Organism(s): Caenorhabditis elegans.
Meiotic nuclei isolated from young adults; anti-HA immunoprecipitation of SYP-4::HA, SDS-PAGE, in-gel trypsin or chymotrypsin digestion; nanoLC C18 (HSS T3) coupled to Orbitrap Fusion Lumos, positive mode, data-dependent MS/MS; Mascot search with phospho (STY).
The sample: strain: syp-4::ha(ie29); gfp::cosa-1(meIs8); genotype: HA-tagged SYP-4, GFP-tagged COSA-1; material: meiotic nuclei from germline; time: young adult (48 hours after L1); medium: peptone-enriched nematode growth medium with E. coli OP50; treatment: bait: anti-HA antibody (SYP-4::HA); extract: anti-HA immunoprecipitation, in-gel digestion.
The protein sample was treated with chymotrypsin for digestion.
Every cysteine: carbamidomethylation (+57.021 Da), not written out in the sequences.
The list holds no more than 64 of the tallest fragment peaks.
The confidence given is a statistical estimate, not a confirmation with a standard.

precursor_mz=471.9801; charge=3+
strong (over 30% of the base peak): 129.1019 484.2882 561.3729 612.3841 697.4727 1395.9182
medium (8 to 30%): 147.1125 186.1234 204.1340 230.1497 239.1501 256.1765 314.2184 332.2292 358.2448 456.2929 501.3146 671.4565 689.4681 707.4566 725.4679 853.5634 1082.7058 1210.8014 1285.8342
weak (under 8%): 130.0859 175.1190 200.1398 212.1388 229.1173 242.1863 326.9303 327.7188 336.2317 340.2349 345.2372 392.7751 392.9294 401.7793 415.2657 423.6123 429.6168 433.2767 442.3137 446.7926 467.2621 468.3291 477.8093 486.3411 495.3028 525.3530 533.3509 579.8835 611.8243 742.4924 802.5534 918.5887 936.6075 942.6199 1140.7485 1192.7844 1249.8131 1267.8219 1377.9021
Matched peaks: 129.1019 -> y1-H2O, 130.0859 -> y1-NH3, 147.1125 -> y1, 186.1234 -> y2-H2O, 204.1340 -> y2, 212.1388 -> int. KT-H2O, 229.1173 -> int. VE, 230.1497 -> int. KT, 239.1501 -> b2-NH3, 242.1863 -> int. KI, 256.1765 -> b2, 314.2184 -> y3-H2O, 332.2292 -> y3, 336.2317 -> y6-H2O++, 340.2349 -> int. KTK-H2O, 345.2372 -> y6++, 358.2448 -> int. KTK, 392.7751 -> y7-H2O++, 401.7793 -> y7++, 415.2657 -> int. TKKG, 442.3137 -> y4-H2O, 456.2929 -> a4, 467.2621 -> b4-NH3, 477.8093 -> b8++, 484.2882 -> b4, 486.3411 -> int. KTKK, 561.3729 -> y5, 579.8835 -> y10++, 612.3841 -> b5, 671.4565 -> y6-H2O, 689.4681 -> y6, 697.4727 -> a6, 707.4566 -> b6-H2O, 725.4679 -> b6, 802.5534 -> y7, 853.5634 -> b7, 936.6075 -> b8-H2O, 1082.7058 -> b9, 1140.7485 -> y10-H2O, 1192.7844 -> b10-H2O, 1210.8014 -> b10, 1249.8131 -> b11-H2O, 1267.8219 -> b11
Suggested sequence: VRVEKIKTKKGK
Confidence: 0.99
Mods: none
Elemental formula: C63H120N20O16
Error: -0.5 ppm
Protein's organism: Caenorhabditis elegans
Observed mass: 1412.918 Da
Order not shown by the fragments: V1-R2, V3-E4